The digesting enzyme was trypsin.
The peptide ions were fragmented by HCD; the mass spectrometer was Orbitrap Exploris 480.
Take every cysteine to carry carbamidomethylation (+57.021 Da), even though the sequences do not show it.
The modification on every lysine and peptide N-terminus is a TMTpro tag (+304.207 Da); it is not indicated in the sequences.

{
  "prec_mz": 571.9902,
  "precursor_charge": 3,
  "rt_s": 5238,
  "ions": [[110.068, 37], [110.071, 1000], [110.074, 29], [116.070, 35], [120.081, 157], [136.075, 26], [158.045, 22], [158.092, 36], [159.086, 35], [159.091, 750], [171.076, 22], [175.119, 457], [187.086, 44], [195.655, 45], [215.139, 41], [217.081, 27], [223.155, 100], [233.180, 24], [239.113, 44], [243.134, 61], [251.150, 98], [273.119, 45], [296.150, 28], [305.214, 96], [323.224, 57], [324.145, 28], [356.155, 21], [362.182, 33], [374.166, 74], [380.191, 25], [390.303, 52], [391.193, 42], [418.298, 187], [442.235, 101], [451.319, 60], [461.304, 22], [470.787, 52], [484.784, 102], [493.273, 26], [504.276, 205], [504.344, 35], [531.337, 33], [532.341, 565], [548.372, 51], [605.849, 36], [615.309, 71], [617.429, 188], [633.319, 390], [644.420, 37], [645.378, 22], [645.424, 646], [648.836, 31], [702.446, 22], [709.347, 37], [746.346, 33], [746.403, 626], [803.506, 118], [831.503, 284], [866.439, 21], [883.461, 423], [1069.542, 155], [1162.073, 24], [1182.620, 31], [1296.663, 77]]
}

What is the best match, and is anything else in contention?
INLWHLEITDR
Certainty: very high

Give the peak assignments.
| m/z | ion |
|---|---|
| 110.071 | immonium H |
| 158.092 | y1-NH3 |
| 159.091 | immonium W |
| 175.119 | y1 |
| 215.139 | int. IT |
| 217.081 | int. TD |
| 223.155 | int. HL-CO |
| 243.134 | int. LE |
| 251.150 | int. HL |
| 273.119 | y2-NH3 |
| 296.150 | int. WH-CO |
| 305.214 | intact tag |
| 324.145 | int. WH |
| 362.182 | int. HLE-H2O |
| 374.166 | y3-NH3 |
| 380.191 | int. HLE |
| 390.303 | a1 |
| 391.193 | y3 |
| 418.298 | b1 |
| 442.235 | y7++ |
| 484.784 | b5++ |
| 493.273 | int. HLEI |
| 504.276 | y4 |
| 504.344 | a2 |
| 532.341 | b2 |
| 605.849 | b7++ |
| 615.309 | y5-H2O |
| 617.429 | a3 |
| 633.319 | y5 |
| 645.424 | b3 |
| 648.836 | y10++ |
| 746.403 | y6 |
| 803.506 | a4 |
| 831.503 | b4 |
| 866.439 | y7-NH3 |
| 883.461 | y7 |
| 1069.542 | y8 |
| 1182.620 | y9 |
| 1296.663 | y10 |

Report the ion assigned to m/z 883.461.
m/z 883.461 is due to y7, that is, the last 7 residues (HLEITDR), charge 1+.